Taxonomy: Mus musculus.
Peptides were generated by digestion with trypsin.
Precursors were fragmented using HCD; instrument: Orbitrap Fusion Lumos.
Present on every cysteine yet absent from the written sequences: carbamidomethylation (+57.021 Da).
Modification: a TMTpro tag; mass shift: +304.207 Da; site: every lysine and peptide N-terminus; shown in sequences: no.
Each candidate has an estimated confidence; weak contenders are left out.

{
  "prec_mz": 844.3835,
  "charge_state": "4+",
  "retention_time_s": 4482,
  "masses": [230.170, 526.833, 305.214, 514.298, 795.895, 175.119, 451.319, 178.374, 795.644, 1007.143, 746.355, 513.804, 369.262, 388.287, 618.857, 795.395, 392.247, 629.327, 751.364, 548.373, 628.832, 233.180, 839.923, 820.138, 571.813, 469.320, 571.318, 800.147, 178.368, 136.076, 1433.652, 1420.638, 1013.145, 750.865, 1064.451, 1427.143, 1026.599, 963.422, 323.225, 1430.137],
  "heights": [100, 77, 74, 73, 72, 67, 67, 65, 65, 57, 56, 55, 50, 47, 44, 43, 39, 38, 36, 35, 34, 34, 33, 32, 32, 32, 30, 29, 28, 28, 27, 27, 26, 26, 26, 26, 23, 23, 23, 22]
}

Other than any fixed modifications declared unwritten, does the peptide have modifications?
Yes, the peptide carries phosphorylation on S5 and phosphorylation on S8.

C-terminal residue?
Residue: arginine (R).

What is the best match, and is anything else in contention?
  KSLDS(ph)DES(ph)EDEDDDYQQKR [very high, 99%]

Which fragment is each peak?
* 136.076 = immonium Y
* 175.119 = y1
* 305.214 = tag ion
* 369.262 = b1 2+
* 469.320 = b3 2+
* 513.804 = y5 2+
* 526.833 = b4 2+
* 571.318 = y6 2+
* 618.857 = b6-H3PO4 2+
* 628.832 = y7 2+
* 750.865 = y9 2+
* 751.364 = y9 2+ M+1
* 1026.599 = y5

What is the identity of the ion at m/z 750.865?
You are looking at y9 2+ at m/z 750.865, which corresponds to the last 9 residues (EDDDYQQKR), charge 2+.

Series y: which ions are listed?
y1, y5, y6, y7 and y9.

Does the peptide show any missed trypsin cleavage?
The missed-cleavage count is 2, with no cut after K1 and K18.

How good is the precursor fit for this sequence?
The expected m/z is 844.3837, making the error -0.3 ppm.